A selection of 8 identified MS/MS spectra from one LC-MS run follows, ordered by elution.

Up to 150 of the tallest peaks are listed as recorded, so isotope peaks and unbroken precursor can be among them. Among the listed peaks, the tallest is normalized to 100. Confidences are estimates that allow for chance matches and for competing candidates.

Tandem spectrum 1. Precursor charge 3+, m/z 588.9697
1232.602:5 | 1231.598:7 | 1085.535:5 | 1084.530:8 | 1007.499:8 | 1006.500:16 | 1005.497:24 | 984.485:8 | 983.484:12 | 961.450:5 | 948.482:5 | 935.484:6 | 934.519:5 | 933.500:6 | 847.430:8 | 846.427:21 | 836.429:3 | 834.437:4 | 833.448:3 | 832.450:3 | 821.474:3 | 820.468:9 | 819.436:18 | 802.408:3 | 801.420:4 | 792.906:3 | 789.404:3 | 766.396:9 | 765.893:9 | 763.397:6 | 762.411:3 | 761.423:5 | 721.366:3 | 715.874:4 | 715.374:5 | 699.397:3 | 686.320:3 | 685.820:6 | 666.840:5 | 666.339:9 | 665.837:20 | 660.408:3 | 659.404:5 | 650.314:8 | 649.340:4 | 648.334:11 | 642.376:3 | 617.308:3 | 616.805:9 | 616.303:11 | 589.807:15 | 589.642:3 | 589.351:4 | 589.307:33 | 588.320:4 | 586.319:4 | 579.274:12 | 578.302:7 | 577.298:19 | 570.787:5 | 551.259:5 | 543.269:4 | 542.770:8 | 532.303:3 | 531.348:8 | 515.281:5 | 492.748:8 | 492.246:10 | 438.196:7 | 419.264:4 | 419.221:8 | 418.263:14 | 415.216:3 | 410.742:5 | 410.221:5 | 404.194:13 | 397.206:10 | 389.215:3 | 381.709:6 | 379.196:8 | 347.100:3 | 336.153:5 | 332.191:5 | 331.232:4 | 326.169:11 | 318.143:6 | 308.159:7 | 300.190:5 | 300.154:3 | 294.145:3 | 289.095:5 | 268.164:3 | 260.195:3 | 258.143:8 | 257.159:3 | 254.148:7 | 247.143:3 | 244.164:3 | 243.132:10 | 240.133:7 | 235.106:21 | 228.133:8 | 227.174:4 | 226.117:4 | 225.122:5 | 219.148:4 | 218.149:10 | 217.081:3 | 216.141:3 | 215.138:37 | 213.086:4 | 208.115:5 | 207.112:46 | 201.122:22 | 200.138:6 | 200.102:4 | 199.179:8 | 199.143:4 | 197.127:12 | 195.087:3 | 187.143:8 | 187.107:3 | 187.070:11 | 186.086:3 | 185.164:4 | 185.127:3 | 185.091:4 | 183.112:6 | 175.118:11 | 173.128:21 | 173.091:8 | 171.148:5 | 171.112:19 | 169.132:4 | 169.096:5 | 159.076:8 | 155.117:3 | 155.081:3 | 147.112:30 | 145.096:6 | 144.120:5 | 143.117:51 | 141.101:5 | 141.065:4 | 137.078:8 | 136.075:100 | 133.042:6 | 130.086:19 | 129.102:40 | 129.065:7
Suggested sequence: YATVVFTHGEQLSGQK
Posterior probability: 0.99
Runners-up: none
Marked peaks: immonium Y = 136.075; a2 = 207.112; y1-H2O = 129.102; y1 = 147.112; y8 = 846.427; b2 = 235.106; y12^2 = 665.837; y1-NH3 = 130.086; y9 = 983.484; y11^2 = 616.303; y9^2 = 492.246; y14^2 = 765.893; y12^2 M+1 = 666.339; y14^2 M+1 = 766.396; y11^2 M+1 = 616.805; y8 M+1 = 847.430; y4 = 419.221; y9 M+1 = 984.485; immonium Y M+1 = 137.078; y10^2 = 542.770; y9^2 M+1 = 492.748; y2-NH3 = 258.143; y10 = 1084.530; y11 = 1231.598; a3 = 308.159; b3-H2O = 318.143; y3 = 332.191; b3 = 336.153; y13^2 = 715.374; a2 M+1 = 208.115; y11 M+1 = 1232.602; y10 M+1 = 1085.535; TVV internal = 300.190; y12^2 M+2 = 666.840; y5-NH3 = 515.281; y10^2 M+1 = 543.269; y13^2 M+1 = 715.874; y15^2 = 801.420; y5 = 532.303; y7 = 789.404; y15-NH3^2 = 792.906; y2-H2O = 257.159; y11^2 M+2 = 617.308

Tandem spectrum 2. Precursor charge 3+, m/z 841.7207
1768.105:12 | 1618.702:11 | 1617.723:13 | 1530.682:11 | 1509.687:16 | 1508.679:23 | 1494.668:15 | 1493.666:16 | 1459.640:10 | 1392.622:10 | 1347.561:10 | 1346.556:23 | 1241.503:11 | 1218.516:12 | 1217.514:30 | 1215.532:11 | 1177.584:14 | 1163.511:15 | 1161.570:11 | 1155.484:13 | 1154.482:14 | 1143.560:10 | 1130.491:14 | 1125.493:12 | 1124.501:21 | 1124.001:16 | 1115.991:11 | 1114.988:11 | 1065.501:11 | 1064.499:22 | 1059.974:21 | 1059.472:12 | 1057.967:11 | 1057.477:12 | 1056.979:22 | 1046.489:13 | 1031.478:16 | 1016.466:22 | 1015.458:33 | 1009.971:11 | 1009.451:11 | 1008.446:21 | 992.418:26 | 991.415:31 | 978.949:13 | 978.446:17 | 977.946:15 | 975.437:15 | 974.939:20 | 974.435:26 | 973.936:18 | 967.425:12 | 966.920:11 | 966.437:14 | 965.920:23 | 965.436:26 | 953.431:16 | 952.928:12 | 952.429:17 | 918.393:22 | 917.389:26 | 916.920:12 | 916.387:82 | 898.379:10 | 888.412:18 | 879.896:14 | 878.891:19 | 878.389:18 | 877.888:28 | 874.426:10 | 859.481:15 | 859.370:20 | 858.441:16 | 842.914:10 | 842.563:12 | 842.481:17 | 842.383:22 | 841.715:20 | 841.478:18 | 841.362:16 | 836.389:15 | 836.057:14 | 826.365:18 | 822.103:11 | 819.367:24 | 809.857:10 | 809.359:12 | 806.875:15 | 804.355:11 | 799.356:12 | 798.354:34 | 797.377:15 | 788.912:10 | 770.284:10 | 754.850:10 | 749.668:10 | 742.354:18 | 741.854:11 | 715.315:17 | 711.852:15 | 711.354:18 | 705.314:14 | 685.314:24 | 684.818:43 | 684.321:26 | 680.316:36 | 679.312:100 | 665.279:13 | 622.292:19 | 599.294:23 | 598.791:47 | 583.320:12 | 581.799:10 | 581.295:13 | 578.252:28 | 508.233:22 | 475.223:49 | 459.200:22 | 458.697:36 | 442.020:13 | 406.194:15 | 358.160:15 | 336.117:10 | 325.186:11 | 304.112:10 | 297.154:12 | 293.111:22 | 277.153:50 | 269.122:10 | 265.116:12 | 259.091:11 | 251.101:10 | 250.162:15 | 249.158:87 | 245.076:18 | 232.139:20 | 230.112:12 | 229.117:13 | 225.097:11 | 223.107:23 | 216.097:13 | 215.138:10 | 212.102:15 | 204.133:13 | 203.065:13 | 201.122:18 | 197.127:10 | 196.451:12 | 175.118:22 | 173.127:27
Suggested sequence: LYEYSLHSAIESDVGGSHGDC[+57.0215]VK
Posterior probability: 0.99
Runners-up: none
Marked peaks: a2 = 249.158; y9 = 916.387; b2 = 277.153; y9^2 = 458.697; y10 = 1015.458; y12 = 1217.514; y5 = 578.252; y17^2 = 877.888; y9 M+1 = 917.389; b13 = 1508.679; y13 = 1346.556; y9^2 M+1 = 459.200; y10^2 = 508.233; y9 M+2 = 918.393; y10 M+1 = 1016.466; b9 = 1064.499; y21^2 M+1 = 1124.501; b20^2 M+1 = 1059.974; y8 = 859.370; prec^3 = 841.715; y17^2 M+2 = 878.891; y17^2 M+1 = 878.389; b7-H2O = 888.412; y6 = 715.315; y19^2 M+1 = 978.446; b13 M+1 = 1509.687; y21^2 = 1124.001; y6^2 = 358.160; y19^2 = 977.946; a2 M+1 = 250.162; b3 = 406.194; b10 = 1177.584; y11 = 1130.491; b9-H2O = 1046.489; y19^2 M+2 = 978.949; y16 = 1617.723; y12 M+1 = 1218.516; b20^2 = 1059.472; y16^2 = 809.359; y21-H2O^2 = 1114.988; y15 = 1530.682; b9 M+1 = 1065.501; b13^2 = 754.850; y21^3 = 749.668; y13 M+1 = 1347.561; y16^2 M+1 = 809.857; y14 = 1459.640; y9-H2O = 898.379

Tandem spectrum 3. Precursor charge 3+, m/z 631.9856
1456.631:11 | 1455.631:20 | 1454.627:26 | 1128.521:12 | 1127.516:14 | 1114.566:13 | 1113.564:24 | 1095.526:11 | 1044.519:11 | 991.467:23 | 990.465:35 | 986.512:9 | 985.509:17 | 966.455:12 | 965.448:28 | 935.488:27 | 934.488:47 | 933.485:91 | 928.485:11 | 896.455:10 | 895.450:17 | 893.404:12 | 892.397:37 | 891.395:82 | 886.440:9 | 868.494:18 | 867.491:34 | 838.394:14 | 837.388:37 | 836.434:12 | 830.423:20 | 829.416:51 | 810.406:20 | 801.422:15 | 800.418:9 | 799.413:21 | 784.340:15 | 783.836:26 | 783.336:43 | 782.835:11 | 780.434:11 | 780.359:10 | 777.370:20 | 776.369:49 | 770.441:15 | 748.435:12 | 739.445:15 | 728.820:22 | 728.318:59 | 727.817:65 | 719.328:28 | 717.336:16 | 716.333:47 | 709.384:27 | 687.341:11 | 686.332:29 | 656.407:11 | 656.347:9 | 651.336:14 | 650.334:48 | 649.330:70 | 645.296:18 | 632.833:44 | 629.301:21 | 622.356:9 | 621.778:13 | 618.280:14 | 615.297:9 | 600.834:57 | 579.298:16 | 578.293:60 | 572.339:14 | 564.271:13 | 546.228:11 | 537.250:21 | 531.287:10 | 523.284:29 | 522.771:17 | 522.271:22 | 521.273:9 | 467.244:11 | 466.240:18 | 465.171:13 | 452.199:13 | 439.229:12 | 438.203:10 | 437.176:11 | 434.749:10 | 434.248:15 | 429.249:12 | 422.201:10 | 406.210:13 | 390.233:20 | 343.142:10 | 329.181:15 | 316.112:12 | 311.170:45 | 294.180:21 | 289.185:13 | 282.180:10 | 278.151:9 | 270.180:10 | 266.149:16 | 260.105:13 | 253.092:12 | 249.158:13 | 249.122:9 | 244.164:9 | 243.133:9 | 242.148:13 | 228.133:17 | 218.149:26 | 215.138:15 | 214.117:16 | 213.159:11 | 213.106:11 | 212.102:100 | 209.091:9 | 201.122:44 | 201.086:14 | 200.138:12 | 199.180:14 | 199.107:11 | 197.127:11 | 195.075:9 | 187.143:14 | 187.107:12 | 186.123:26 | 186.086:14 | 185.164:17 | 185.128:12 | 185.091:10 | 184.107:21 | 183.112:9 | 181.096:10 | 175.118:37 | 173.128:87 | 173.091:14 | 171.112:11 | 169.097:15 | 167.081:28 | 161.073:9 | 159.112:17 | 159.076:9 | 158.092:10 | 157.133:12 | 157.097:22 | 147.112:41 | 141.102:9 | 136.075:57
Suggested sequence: DKEEIAIAEDASVTQFK
Posterior probability: 0.90
Runners-up: none
Marked peaks: y1 = 147.112; b6 = 686.332; y4 = 523.284; y6 = 709.384; y2 = 294.180; b7 = 799.413; y8 = 895.450; y10 = 1095.526; b6 M+1 = 687.341; y8 M+1 = 896.455; y5 = 622.356; b5 = 615.297; b7 M+1 = 800.418
Another precursor seems to contribute: GTSYHVAIVGAGMAGMTAAK (3+, m/z 631.65): b2 = 159.076; y2 = 218.149; y3 = 289.185; y4 = 390.233; y5 = 521.273; b5 = 546.228; y6 = 578.293; b6 = 645.296; y7 = 649.330; b7 = 716.333; b8 = 829.416; y9 = 837.388; b9 = 928.485; y11 = 965.448; b10 = 985.509; b12 = 1113.564

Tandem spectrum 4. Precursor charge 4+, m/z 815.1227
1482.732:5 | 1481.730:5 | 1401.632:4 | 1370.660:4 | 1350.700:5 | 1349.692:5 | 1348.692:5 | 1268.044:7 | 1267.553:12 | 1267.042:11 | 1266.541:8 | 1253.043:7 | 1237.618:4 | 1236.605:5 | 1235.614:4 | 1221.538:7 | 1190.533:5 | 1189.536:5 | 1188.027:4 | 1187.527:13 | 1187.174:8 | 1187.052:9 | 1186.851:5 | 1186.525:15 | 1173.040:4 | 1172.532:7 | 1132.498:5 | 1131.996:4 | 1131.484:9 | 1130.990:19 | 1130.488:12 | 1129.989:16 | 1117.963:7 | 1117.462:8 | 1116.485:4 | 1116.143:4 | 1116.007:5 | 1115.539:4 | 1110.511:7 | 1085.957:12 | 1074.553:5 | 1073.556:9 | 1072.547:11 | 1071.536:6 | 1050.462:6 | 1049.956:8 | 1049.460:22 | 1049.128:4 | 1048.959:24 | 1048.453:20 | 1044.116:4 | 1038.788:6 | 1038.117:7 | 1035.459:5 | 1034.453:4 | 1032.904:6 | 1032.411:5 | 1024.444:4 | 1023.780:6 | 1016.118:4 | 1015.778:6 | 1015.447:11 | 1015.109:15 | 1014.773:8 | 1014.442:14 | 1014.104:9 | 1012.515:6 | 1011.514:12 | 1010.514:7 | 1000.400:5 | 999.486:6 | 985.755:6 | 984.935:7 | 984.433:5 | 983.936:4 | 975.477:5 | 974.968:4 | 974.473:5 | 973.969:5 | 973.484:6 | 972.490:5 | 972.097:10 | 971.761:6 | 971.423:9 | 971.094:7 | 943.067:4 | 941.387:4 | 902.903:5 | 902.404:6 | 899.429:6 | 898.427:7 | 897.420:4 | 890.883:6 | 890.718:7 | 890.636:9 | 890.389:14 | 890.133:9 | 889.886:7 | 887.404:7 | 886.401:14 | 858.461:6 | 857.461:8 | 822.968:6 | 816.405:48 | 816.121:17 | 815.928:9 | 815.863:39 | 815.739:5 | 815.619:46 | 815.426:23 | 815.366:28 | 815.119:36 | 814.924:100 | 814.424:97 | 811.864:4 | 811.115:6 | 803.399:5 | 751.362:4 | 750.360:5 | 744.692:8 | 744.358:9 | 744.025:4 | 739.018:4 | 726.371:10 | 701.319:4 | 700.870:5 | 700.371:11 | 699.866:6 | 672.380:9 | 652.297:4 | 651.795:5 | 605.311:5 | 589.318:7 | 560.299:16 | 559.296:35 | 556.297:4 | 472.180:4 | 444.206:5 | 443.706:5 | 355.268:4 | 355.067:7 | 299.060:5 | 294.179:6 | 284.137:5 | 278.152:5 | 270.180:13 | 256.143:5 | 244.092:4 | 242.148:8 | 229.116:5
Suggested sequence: LTAEEMDERRQQNMAYEYLC[+57.0215]HLEEAK
Posterior probability: 0.90
Runners-up: none
Marked peaks: prec^4 M+2 = 815.619; prec^4 M+3 = 815.863; prec^4 = 815.119; prec^4 M+1 = 815.366; b17^2 M+1 = 1048.959; b17^2 M+2 = 1049.460; b17^2 = 1048.453; b18^2 M+2 = 1130.990; b18^2 = 1129.989; b24^3 M+3 = 1015.109; b19^2 = 1186.525; b21^3 = 890.389; b24^3 M+1 = 1014.442; y7 = 886.401; b20^2 M+2 = 1267.553; b18^2 M+1 = 1130.488; b20^2 M+1 = 1267.042; y6 = 726.371; b23^3 M+3 = 972.097; b18^2 M+3 = 1131.484; b24^3 = 1014.104; b23^3 M+1 = 971.423; b17^2 M+3 = 1049.956; b24^3 M+2 = 1014.773; b20^2 = 1266.541; b20^2 M+3 = 1268.044; y7 M+1 = 887.404; y5 = 589.318; b16^2 M+2 = 984.935; b21^3 M+1 = 890.718; b23^3 = 971.094; b23^3 M+2 = 971.761; b15^2 = 902.404; y8 = 999.486; b16^2 M+1 = 984.433; y7^2 M+1 = 444.206; y7^2 = 443.706; b15^2 M+1 = 902.903; b16^2 = 983.936

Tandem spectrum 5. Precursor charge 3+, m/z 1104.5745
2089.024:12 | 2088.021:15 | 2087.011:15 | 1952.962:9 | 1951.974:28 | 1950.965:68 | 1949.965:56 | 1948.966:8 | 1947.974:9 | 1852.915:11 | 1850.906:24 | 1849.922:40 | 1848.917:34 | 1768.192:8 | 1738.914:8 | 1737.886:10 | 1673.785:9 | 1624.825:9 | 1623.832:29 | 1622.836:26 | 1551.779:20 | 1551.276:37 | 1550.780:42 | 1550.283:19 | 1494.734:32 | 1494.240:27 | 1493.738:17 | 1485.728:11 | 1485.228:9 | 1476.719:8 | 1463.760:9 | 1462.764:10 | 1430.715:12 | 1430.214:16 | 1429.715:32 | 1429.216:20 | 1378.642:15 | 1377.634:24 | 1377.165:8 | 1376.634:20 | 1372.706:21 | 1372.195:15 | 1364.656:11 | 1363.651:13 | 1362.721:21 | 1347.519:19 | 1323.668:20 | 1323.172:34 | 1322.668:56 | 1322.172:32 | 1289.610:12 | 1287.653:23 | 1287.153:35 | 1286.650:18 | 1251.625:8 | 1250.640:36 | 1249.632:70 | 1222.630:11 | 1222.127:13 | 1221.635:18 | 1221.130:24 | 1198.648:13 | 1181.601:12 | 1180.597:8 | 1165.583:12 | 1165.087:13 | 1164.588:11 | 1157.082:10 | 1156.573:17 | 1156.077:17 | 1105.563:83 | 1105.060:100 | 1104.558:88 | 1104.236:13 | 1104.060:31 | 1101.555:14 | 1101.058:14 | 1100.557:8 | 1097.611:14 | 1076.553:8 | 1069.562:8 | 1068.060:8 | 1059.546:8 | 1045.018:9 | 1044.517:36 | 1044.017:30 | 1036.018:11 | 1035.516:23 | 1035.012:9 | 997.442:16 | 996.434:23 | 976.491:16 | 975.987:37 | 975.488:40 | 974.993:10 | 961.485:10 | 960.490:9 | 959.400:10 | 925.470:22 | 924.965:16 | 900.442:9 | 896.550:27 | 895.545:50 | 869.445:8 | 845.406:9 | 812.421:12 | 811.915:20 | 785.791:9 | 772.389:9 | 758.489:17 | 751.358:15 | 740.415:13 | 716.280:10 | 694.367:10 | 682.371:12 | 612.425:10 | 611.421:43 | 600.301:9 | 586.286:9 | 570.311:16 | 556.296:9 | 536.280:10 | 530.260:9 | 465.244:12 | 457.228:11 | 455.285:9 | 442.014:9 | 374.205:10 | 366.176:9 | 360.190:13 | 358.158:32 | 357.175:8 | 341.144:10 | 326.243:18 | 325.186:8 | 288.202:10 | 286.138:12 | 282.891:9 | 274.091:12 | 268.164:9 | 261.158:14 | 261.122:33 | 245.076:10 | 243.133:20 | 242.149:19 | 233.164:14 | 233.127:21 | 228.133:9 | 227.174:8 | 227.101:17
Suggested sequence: VILEDVAMLQIHPDQFTYTSDHFPIIIR
Posterior probability: 0.99
Runners-up: none
Marked peaks: y16 M+1 = 1950.965; y16 = 1949.965; y22^2 M+1 = 1322.668; y7 = 895.545; y5 = 611.421; y26^2 M+1 = 1550.780; y16^2 = 975.488; y16^2 M+1 = 975.987; y26^2 M+2 = 1551.276; y17^2 M+1 = 1044.517; y21^2 M+1 = 1287.153; y22^2 M+2 = 1323.172; y25^2 M+2 = 1494.734; y22^2 = 1322.172; LED internal = 358.158; y24^2 M+1 = 1429.715; y17^2 = 1044.017; y16 M+2 = 1951.974; y7 M+1 = 896.550; y25^2 M+1 = 1494.240; y20^2 = 1221.130; y21^2 M+2 = 1287.653; b16^2 = 925.470; y26^2 M+3 = 1551.779; y22^2 M+3 = 1323.668; y24^2 = 1429.216; y26^2 = 1550.283; y21^2 = 1286.650; y20^2 M+1 = 1221.635; b3 = 326.243; y19-NH3^2 = 1156.077; y25^2 = 1493.738; y19-NH3^2 M+1 = 1156.573; y6 = 758.489; y16^2 M+2 = 976.491; b5 = 570.311; y24^2 M+2 = 1430.214; y17 = 2087.011; y17 M+1 = 2088.021; y18^2 M+1 = 1101.058; y9 = 1097.611; y18^2 M+2 = 1101.555; y19^2 M+1 = 1165.087; y20^2 M+2 = 1222.127; y10 = 1198.648; b7 = 740.415; DVA internal = 286.138; y24^2 M+3 = 1430.715; y17 M+2 = 2089.024; y19^2 M+2 = 1165.583; y20^2 M+3 = 1222.630; y25-NH3^2 M+1 = 1485.728; LEDV internal = 457.228; y19^2 = 1164.588; y15 = 1852.915; y12 = 1462.764; y19-NH3^2 M+2 = 1157.082; y2 = 288.202; PDQ internal = 341.144; y14 = 1737.886; y5 M+1 = 612.425; y12 M+1 = 1463.760; y25-NH3^2 = 1485.228; y17^2 M+2 = 1045.018; y16 M+3 = 1952.962; b4 = 455.285; y18^2 = 1100.557; y14^2 = 869.445
Another precursor seems to contribute: YPVPEPYLPLNFINSTGMR (2+, m/z 1104.57): b2 = 261.122; b3 = 360.190; b5 = 586.286; y11 = 1249.632; y12 = 1362.721; y14 = 1622.836; y16 = 1848.917

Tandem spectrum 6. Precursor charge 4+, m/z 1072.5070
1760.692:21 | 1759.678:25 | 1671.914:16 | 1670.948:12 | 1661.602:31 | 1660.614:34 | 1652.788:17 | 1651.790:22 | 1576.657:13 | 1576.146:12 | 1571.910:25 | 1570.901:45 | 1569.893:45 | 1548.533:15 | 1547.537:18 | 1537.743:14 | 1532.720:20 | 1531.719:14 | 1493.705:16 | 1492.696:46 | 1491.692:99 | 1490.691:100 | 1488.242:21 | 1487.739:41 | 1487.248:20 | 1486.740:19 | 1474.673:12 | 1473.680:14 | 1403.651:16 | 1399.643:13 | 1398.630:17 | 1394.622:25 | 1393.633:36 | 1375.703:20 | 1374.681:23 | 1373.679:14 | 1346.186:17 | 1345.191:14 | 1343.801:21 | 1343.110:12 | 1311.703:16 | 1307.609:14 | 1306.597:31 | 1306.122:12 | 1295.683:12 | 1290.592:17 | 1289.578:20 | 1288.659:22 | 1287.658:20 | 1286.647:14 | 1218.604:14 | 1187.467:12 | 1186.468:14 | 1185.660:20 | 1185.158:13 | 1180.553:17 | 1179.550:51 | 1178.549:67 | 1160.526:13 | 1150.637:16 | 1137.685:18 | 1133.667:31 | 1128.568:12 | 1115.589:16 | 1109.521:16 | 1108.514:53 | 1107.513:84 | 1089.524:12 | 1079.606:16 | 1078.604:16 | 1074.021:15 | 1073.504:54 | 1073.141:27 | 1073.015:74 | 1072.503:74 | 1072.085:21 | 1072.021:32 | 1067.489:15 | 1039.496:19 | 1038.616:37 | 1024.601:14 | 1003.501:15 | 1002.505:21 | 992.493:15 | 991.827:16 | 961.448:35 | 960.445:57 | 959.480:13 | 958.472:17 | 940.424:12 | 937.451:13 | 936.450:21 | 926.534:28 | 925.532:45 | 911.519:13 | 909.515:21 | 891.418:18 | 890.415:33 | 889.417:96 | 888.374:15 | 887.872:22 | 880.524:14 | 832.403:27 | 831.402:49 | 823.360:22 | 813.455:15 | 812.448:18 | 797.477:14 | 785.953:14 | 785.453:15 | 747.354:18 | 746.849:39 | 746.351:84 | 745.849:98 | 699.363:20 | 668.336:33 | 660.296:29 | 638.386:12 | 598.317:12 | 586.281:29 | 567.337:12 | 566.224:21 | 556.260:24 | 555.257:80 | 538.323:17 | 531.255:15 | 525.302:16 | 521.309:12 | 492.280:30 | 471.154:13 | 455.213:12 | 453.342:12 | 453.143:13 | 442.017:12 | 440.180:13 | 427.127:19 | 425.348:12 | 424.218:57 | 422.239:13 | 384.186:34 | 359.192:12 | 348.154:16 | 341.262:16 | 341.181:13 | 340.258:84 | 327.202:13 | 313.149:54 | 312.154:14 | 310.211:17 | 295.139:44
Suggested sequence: LLLLSEQQLVDC[+57.0215]AQDFNNHGC[+57.0215]NGGLPSQAFEYIMYNK
Posterior probability: 0.90
Runners-up: none
Marked peaks: y12 = 1490.691; y12 M+1 = 1491.692; y12^2 = 745.849; y8 = 1107.513; b3 = 340.258; y12^2 M+1 = 746.351; y4 = 555.257; prec^4 = 1072.503; y9 = 1178.549; y7 = 960.445; y3 = 424.218; PSQ internal = 313.149; y8 M+1 = 1108.514; y9 M+1 = 1179.550; y6 = 831.402; y12 M+2 = 1492.696; b8 = 925.532; PSQ-H2O internal = 295.139; y12^2 M+2 = 746.849; b9 = 1038.616; y11 = 1393.633; y7 M+1 = 961.448; PSQA internal = 384.186; y5 = 668.336; y10 = 1306.597; PSQAFE internal = 660.296; b8 M+1 = 926.534; y6 M+1 = 832.403; y4 M+1 = 556.260; y10-NH3 = 1289.578; b10 = 1137.685; y12^2 M+3 = 747.354; y10-NH3 M+1 = 1290.592; y9 M+2 = 1180.553; y8 M+2 = 1109.521; y12 M+3 = 1493.705; b3 M+1 = 341.262; AFE internal = 348.154; PSQAF internal = 531.255; y10 M+1 = 1307.609; b7 = 797.477; FEY internal = 440.180; a4 = 425.348; b4 = 453.342
Another precursor seems to contribute: IPQSVLLQAQQELLNYSGTGISVLEMSHR (3+, m/z 1071.23): b5 = 525.302; b6 = 638.386; y8 = 958.472; y12 = 1286.647; y13 = 1373.679

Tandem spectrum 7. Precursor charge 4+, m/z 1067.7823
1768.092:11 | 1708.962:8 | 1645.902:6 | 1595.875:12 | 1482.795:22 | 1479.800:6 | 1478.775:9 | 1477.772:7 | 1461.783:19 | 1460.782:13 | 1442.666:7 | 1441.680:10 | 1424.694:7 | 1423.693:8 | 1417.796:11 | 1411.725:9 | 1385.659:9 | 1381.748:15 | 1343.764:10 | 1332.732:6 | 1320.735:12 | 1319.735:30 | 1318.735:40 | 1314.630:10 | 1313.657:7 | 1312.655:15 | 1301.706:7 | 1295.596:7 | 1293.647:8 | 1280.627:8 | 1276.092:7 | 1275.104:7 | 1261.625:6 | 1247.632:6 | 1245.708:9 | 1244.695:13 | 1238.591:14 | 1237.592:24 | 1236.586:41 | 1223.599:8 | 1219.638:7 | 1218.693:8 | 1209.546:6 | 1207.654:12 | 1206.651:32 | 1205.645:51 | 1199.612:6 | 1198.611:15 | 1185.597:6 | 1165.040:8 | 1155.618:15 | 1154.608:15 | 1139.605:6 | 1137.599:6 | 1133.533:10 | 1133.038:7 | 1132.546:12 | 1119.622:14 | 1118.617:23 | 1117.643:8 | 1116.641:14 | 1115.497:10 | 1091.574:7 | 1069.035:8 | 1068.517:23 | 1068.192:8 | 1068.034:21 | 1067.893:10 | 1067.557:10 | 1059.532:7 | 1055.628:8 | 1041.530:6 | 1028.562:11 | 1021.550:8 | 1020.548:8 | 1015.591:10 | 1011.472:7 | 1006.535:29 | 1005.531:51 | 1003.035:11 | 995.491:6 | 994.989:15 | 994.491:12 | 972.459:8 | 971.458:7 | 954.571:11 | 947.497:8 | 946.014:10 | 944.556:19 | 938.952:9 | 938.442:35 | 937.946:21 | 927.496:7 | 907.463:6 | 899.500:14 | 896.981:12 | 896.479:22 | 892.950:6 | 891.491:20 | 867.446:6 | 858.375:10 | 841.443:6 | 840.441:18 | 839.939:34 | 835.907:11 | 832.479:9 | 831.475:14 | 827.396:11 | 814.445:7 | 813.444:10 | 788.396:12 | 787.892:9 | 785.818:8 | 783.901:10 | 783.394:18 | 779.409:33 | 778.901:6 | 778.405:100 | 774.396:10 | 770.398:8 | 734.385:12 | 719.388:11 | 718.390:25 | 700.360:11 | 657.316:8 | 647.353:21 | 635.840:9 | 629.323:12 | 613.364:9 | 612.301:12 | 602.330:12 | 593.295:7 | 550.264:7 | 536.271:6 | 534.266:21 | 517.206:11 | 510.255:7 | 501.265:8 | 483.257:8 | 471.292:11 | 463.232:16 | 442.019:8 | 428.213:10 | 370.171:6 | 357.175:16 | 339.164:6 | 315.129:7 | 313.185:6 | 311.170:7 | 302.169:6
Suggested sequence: ATTTYGLKPHDIFEANDLFENGNM[+15.9949]TQVQTALLALANMAK
Posterior probability: 0.90
Runners-up: none
Marked peaks: b17^2 M+1 = 938.442; y7 = 718.390; y6 = 647.353; y5 = 534.266; b17^2 = 937.946; y9 = 944.556; b4-H2O = 357.175; y4 = 463.232; b18^2 M+1 = 994.989; y8 = 831.475; y11 = 1116.641; y12 = 1244.695; b14^2 M+1 = 788.396; b20^2 = 1132.546; b18^2 = 994.491; y7 M+1 = 719.388; y10 = 1015.591; b20^2 M+2 = 1133.533; y13 = 1343.764; b14^2 = 787.892; y12 M+1 = 1245.708; y8 M+1 = 832.479; b17^2 M+2 = 938.952; y11 M+1 = 1117.643; b20^2 M+1 = 1133.038; b11^2 = 593.295; b23^2 = 1275.104; b11 = 1185.597; b18^2 M+2 = 995.491; b22-NH3^2 = 1209.546
Another precursor seems to contribute: TLSQAQALNNLC[+57.0215]QLDLVISLNIPYETLR (3+, m/z 1067.57): b3 = 302.169; b5 = 501.265; b6 = 629.323; b7 = 700.360; y6 = 778.405; b8 = 813.444; y7 = 891.491; y8 = 1005.531; b10 = 1041.530; y9 = 1118.617; b11 = 1154.608; y10 = 1205.645; y11 = 1318.735; y12 = 1417.796; y14 = 1645.902

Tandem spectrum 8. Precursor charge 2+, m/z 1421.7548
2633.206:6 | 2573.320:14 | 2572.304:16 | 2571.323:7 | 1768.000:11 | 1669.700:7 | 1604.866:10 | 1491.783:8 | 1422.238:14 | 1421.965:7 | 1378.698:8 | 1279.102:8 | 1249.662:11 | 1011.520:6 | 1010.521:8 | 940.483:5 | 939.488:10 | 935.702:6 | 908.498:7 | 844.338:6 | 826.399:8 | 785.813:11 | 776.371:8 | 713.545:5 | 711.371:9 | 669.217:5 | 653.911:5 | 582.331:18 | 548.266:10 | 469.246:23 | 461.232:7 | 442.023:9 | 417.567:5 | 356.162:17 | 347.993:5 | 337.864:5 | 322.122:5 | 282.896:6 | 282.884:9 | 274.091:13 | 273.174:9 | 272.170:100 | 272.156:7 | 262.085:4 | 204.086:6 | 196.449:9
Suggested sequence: [-17.0265]-QMLLLEDIADLLLEAQAATGHIIDPR
Posterior probability: 0.99
Runners-up: none
Marked peaks: y2 = 272.170; b4 = 469.246; b5 = 582.331; b3 = 356.162; y12 = 1249.662; b8 = 939.488; y15 = 1604.866; y2 M+1 = 273.174; b6 = 711.371; y13 = 1378.698; y14 = 1491.783; b9 = 1010.521; b7 = 826.399; y8 = 908.498; b24 = 2571.323; b9 M+1 = 1011.520; b8 M+1 = 940.483

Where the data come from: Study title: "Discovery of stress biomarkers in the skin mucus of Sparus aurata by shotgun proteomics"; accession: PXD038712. The specimen is from Sparus aurata. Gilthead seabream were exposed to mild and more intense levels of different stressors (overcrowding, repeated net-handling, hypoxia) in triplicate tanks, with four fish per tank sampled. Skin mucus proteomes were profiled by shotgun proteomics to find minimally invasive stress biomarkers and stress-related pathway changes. Conditions of this sample: material: skin mucus; treatment: hypoxia. Proteins were subjected to digestion with trypsin. Data were collected on Q Exactive.